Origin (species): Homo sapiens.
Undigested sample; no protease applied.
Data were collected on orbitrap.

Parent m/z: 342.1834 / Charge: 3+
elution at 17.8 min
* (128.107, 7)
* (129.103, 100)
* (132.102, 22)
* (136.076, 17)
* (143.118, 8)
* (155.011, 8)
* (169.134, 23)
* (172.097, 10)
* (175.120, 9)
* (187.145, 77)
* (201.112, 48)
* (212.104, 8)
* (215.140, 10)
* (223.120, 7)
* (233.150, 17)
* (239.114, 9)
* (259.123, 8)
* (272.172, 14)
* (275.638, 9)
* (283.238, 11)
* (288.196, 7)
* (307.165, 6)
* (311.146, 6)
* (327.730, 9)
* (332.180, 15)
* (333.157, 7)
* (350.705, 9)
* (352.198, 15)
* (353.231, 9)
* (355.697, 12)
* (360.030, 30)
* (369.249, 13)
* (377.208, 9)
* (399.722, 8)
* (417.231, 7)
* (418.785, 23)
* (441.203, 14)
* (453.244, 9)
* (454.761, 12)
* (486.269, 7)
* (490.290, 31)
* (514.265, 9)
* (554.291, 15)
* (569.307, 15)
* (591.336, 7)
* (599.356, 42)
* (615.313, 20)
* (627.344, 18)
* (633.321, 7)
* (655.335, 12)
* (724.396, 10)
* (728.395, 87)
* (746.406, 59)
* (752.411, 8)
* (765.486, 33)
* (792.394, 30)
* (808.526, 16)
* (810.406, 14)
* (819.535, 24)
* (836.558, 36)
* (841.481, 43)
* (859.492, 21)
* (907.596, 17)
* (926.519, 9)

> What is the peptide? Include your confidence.
TIM(+15.99)RHHTL
Conf.: 95%

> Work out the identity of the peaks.
132.102 (y_1), 187.145 (a_2), 215.140 (b_2), 233.150 (y_2), 352.198 (y_3-H2O), 453.244 (y_7-H2O++), 591.336 (b_5-CH4SO), 627.344 (a_5), 655.335 (b_5), 728.395 (b_6-CH4SO), 746.406 (y_6-CH4SO), 792.394 (b_6), 810.406 (y_6), 859.492 (y_7-CH4SO)